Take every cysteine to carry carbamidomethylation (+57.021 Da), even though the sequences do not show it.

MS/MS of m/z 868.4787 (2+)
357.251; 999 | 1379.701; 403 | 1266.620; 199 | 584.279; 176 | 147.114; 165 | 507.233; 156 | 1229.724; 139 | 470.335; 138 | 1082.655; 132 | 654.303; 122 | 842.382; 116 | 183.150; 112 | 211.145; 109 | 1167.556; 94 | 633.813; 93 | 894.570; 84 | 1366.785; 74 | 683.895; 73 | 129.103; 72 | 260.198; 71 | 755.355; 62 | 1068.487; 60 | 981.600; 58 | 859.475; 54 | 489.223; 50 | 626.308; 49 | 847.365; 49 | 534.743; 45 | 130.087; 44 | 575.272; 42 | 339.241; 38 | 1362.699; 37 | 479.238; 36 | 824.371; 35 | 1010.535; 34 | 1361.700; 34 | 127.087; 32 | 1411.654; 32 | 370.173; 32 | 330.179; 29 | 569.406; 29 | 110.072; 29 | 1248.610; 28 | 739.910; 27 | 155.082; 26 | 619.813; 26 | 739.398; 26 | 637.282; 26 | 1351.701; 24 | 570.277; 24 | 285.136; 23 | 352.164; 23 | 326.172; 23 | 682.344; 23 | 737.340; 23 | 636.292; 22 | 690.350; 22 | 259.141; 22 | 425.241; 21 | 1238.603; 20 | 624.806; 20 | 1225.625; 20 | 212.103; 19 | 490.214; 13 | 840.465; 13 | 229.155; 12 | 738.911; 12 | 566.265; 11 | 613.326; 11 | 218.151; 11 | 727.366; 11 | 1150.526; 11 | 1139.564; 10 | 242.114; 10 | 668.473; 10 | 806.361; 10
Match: GPSQHFTSPEVVIPLK (0.99)
PTMs: none
Error: +7.1 ppm
Precursor neutral mass: 1734.943 Da
Fragment ions: y3 357.251, b13 1379.701, b12 1266.620, b11(2+) 584.279, y1 147.114, b5 507.233, y11 1229.724, y4 470.335, y10 1082.655, b6 654.303, b8 842.382, int IP-CO 183.150, int IP 211.145, b11 1167.556, b12(2+) 633.813, y8 894.570, y12 1366.785, y12(2+) 683.895, y1-H2O 129.103, y2 260.198, b7 755.355, b10 1068.487, y9 981.600, parent-H2O(2+) 859.475, b5-H2O 489.223, a6 626.308, b10(2+) 534.743, y1-NH3 130.087, b11-H2O(2+) 575.272, y3-H2O 339.241, b13-H2O 13C 1362.699, a5 479.238, b8-H2O 824.371, b13-H2O 1361.700, a2 127.087, b4 370.173, y5 569.406, imm. H 110.072, b12-H2O 1248.610, b2 155.082, b6-NH3 637.282, a13 1351.701, int HF 285.136, b4-H2O 352.164, int PEV 326.172, b7-H2O 737.340, b6-H2O 636.292, b13(2+) 690.350, int PEVV 425.241, b12-H2O(2+) 624.806, y13-H2O(2+) 738.911, b11-NH3 1150.526, b3 242.114, y6 668.473

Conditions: Species of origin: Homo sapiens. Method used for fragmentation: HCD.